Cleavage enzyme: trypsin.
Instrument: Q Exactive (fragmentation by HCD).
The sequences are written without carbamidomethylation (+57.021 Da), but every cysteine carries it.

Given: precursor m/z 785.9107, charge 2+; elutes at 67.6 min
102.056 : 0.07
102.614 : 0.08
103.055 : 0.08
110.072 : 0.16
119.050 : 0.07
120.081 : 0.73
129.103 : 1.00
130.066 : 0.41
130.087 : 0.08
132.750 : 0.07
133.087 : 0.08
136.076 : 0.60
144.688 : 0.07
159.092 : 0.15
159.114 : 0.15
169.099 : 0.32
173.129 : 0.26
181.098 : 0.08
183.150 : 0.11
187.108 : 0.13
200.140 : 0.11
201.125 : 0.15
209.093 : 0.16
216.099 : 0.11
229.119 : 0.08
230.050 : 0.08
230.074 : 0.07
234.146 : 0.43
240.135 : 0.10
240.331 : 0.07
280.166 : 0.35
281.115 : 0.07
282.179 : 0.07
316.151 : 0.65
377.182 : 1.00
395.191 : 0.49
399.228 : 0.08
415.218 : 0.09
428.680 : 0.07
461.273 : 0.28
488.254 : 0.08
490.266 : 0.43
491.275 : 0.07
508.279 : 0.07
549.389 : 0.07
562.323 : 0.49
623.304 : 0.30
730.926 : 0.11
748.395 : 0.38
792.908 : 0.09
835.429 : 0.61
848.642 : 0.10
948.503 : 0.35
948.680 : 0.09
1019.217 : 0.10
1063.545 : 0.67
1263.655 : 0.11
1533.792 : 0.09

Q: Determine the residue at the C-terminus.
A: Lysine, symbol K.

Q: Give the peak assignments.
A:
234.15  y2
461.27  y4
562.32  y5
748.40  y6
835.43  y7
948.50  y8
1063.55  y9
1263.66  y11
209.09  b2
395.19  b4
508.28  b5
623.30  b6
129.10  y1-18
130.09  y1-17
377.18  b4-18
490.27  b5-18
181.10  a2
280.17  a3
159.11  internal-VS-28
169.10  internal-VS-18
173.13  internal-SL-28
187.11  internal-VS
201.13  internal-SL
216.10  internal-TN
229.12  internal-LD
316.15  internal-SLD
415.22  internal-VSLD
488.25  internal-LSWT
159.09  Imm-W

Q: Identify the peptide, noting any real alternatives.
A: [-17.0265]-QPVSLDLSWTNISK - 0.99

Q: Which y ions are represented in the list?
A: y2, y4, y5, y6, y7, y8, y9 and y11.

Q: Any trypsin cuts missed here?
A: Missed cleavages: none.

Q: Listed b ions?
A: b2, b4, b5 and b6.

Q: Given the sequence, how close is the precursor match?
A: The calculated m/z equals 785.9092; accordingly, the error equals +1.9 ppm.